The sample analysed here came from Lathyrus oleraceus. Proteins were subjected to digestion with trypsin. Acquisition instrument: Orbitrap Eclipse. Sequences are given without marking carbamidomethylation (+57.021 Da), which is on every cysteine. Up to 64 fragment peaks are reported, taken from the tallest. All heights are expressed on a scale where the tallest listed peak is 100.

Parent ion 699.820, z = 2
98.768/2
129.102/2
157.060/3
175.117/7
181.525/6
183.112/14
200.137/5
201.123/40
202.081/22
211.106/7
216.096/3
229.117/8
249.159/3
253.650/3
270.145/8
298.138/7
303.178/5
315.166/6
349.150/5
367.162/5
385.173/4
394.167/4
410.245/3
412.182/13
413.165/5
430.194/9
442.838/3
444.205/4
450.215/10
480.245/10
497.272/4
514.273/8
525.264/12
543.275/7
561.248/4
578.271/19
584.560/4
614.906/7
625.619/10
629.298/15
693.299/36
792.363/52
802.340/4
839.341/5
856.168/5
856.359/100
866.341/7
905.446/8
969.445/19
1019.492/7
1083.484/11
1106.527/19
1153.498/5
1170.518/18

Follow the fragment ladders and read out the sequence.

Precursor: m/z 699.820; charge: 2+; neutral mass: 1397.625 Da.

With water plus a proton (19.018) as the starting point, the y ladder from the C-terminus reads:
y1 175.117: +156.099 = R
y2 303.178: +128.061 = Q
y3 450.215: +147.037 = M(+15.99)
y4 578.271: +128.056 = Q
y5 693.299: +115.028 = D
y6 856.359: +163.060 = Y
y7 969.445: +113.086 = L/I
y8 1083.484: +114.039 = N
y9 1170.518: +87.034 = S
Gap from the last y ion to MH+: 228.11 = a gap that fits D + L/I, or E + V (order open)

b series, read from the N-terminus, beginning at a proton (1.007):
b2 229.117: +228.110 = a gap that fits D + L/I, or E + V, or M + P (order open)
b4 430.194: +201.077 = a gap that fits N + S (order open)
b5 543.275: +113.081 = L/I

Sequence with mass gaps: <228.110>SNLYDQM(ox)QR. Read L as L or I.

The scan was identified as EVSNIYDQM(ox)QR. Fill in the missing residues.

The gap of 228.110 is EV, calculated 228.111.
The peptide's calculated mass is 1397.625 Da.

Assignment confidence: firm
Labelled peaks: y1 at 175.117, y2 at 303.178, y3 at 450.215, y4 at 578.271, y5 at 693.299, y6 at 856.359, y7 at 969.445, y8 at 1083.484, y9 at 1170.518, b2 at 229.117, b4 at 430.194, b5 at 543.275, y4-CH4SO at 514.273, y4-NH3 at 561.248, y5-CH4SO at 629.298, y6-CH4SO at 792.363, y6-NH3 at 839.341, y7-CH4SO at 905.446, y8-CH4SO at 1019.492, y9-CH4SO at 1106.527, y9-NH3 at 1153.498, b2-H2O at 211.106, b3-H2O at 298.138, b4-H2O at 412.182, b4-NH3 at 413.165, b5-H2O at 525.264, a2 at 201.123, internal SN at 202.081, internal SNI at 315.166